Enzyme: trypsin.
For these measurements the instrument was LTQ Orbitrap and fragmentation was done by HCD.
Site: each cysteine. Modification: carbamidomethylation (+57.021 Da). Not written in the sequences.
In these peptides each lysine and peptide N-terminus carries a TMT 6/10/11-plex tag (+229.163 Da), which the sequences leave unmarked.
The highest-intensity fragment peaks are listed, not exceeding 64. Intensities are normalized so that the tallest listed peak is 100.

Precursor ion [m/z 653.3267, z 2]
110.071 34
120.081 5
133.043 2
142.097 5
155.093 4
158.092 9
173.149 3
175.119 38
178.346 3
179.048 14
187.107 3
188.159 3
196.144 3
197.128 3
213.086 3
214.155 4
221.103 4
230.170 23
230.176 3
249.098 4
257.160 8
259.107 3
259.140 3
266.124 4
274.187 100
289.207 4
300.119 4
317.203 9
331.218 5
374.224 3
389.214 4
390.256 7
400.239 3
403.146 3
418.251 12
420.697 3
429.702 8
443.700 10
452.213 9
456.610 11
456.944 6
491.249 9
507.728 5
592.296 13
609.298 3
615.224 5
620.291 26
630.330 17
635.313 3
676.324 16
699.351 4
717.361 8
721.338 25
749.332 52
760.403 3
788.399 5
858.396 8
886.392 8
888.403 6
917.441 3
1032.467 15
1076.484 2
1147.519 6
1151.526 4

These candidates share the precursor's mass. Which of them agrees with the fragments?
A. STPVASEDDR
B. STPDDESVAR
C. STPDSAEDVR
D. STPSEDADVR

Choice C (STPDSAEDVR).

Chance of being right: 99%
Matched peaks: 158.092 = y_1-NH3, 175.119 = y_1, 213.086 = internal-PD, 230.170 = cleaved tag, 257.160 = y_2-NH3, 274.187 = y_2, 289.207 = a_1, 300.119 = internal-PDS, 317.203 = b_1, 389.214 = y_3, 390.256 = a_2, 400.239 = b_2-H2O, 403.146 = internal-DSAE, 418.251 = b_2, 615.224 = internal-PDSAED, 630.330 = b_4, 676.324 = y_6, 699.351 = b_5-H2O, 717.361 = b_5, 760.403 = a_6, 788.399 = b_6, 888.403 = y_8, 917.441 = b_7, 1032.467 = b_8